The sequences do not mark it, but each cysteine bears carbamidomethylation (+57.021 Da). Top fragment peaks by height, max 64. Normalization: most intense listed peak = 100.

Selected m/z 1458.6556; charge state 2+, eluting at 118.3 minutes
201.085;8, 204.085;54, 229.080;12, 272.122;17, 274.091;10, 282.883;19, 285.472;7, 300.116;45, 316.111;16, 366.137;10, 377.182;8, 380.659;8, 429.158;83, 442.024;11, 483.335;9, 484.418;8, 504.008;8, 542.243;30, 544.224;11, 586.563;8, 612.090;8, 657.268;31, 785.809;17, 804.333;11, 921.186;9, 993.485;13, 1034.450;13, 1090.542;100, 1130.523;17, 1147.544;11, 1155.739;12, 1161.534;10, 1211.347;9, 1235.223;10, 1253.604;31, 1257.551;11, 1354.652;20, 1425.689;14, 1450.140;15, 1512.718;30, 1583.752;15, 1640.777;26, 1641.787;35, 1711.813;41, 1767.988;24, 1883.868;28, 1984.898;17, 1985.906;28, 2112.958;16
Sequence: [+42.0106]-ADAELDFQTGDAGASATYPMQCSALRK
Match confidence: almost certain
Mods: acetylation on the N-terminus; Formula: C122H190N34O45S2; Calculated mass: 2915.3066 Da; Error: -3.4 ppm; Cleavages seen: 17 of 26; Measured neutral mass: 2915.297 Da
Marked peaks: a2 (201.085), b2 (229.080), a3 (272.122), b3 (300.116), internal-DAE (316.111), internal-FQT (377.182), b4 (429.158), b5 (542.243), b6 (657.268), b7 (804.333), y8 (993.485), y9 (1090.542), y21(2+) (1130.523), y10 (1253.604), y11 (1354.652), y12 (1425.689), precursor-NH3(2+) (1450.140), y13 (1512.718), y14 (1583.752), y15 (1640.777), y15 13C (1641.787), y16 (1711.813), y18 (1883.868), y19 (1984.898), y19 13C (1985.906), y20 (2112.958)

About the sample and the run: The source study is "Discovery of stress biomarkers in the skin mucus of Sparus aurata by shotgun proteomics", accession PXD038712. The sample originates from Sparus aurata. The sample: material: skin mucus; treatment: hypoxia. Proteolytic enzyme: trypsin. The experiment used Q Exactive as its mass spectrometer.